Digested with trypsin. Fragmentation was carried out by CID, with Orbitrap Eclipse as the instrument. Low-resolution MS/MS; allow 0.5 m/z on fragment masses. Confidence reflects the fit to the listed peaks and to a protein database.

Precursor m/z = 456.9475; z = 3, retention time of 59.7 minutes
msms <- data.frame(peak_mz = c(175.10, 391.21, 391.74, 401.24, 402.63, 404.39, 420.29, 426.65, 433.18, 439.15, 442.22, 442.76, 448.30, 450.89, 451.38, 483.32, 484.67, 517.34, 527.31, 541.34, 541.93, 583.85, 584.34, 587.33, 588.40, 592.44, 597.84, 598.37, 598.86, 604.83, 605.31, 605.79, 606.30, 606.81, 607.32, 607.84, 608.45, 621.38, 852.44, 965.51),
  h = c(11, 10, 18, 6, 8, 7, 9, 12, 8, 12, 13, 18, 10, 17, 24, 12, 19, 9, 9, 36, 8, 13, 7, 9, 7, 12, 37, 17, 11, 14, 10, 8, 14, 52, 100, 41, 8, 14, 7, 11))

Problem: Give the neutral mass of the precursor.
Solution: With 1.00728 as the proton mass, (m/z − 1.00728) × 3 = 1367.821 Da.

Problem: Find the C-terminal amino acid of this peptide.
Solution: Arginine, written R.

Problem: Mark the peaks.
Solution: y1 +R (175.10) | y5 (587.33) | y9 (965.51) | y9(2+) (483.32) | b1 +[TMTpro]-V (404.39) | b5(2+) (391.74) | b6(2+) +L (448.30) | b9(2+) +ADL (597.84) | a3 (584.34) | b2 or b8(2+) (541.34) | parent-18(3+) (450.89)

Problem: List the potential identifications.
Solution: [TMTpro]-VHAGILADLR
Match probability: 98%

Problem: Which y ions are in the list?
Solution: y1, y5 and y9.